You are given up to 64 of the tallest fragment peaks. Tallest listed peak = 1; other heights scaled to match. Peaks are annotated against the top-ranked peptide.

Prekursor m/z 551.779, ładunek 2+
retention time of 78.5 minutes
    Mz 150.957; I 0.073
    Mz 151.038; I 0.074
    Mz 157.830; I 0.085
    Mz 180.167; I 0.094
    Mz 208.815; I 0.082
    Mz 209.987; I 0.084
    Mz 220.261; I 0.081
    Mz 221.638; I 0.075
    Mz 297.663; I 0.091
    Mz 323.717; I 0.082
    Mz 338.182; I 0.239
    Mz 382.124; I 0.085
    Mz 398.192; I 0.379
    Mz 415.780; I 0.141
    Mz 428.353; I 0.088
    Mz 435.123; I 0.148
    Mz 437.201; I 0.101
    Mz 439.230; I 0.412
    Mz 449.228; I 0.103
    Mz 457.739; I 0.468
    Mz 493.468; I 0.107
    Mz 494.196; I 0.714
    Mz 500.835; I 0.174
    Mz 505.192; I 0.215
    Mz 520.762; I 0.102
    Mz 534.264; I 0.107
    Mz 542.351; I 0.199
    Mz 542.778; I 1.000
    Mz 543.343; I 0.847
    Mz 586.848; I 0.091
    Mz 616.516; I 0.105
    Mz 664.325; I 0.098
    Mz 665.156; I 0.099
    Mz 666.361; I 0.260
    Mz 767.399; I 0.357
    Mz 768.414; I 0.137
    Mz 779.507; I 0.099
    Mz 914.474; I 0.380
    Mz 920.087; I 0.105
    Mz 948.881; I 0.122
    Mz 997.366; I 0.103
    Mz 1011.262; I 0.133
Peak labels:
mz,ion
338.182,y2 +YR
439.230,y3 +T
666.361,y5 +NI
767.399,y6 +T
914.474,y7 +F
457.739,y7²⁺
437.201,b4
664.325,b6 +NI
449.228,y7-NH3²⁺
542.778,precursor-H2O²⁺
Top hit: STFTNITYR
Probability correct: 99%
Matched intensity: 40%; Backbone bonds with an ion: 5 of 8; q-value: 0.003; Taxon: Homo sapiens; Order not shown by the fragments: S1-T2, N5-I6, Y8-R9

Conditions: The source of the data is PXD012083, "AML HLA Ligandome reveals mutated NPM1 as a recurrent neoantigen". The sample was taken from Homo sapiens. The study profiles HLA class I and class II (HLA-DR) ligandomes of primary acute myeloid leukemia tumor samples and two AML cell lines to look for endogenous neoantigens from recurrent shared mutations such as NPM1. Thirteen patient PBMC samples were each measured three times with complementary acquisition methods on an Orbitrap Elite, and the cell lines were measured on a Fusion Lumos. Experimental condition: material: peripheral blood mononuclear cells; clinical group: acute myeloid leukemia; extract: HLA-bound peptides (immunoprecipitation). Protease digestion: not performed. Which fragmentation method? CID.